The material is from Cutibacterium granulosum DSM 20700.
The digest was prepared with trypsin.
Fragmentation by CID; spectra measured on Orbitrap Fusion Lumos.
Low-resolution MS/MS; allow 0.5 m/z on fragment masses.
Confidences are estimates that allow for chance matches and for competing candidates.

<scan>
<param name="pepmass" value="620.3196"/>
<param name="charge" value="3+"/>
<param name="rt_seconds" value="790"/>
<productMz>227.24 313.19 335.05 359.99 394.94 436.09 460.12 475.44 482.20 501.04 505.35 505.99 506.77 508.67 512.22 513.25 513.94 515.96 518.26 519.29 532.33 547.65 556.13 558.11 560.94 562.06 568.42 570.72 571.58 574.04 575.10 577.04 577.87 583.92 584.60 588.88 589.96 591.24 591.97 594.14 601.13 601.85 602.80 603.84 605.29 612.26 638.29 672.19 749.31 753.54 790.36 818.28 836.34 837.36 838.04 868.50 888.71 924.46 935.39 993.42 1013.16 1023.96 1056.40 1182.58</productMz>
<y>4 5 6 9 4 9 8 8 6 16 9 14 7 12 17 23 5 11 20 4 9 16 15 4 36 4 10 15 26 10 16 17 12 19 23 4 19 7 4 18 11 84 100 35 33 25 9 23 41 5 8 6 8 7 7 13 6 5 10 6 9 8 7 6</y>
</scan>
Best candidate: GKTMGHAGAIVSGSSGTAAAK - near certain
Modifications: none; Elemental formula: C76H131N25O27S; Intensity explained: 27%; Cleavages seen: 9 of 20; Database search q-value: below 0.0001; Protein: Succinate--CoA ligase [ADP-forming] subunit alpha (sucD, U1EX27); Protein positions: 246-266; Protein's organism: Cutibacterium granulosum; Neutral mass: 1857.937 Da
Fragment assignments: y4 359.99 | b5 or y17-H2O+++ 475.44 | b11++ 512.22 | y12-H2O++ 515.96 | y6 518.26 | y6 13C 519.29 | b12++ 556.13 | b13++ 584.60 | y14++ 588.88 | b6-H2O 594.14 | y7 605.29 | b6 612.26 | y9 749.31 | y10-H2O 818.28 | y10 836.34 | b10 924.46 | y11 935.39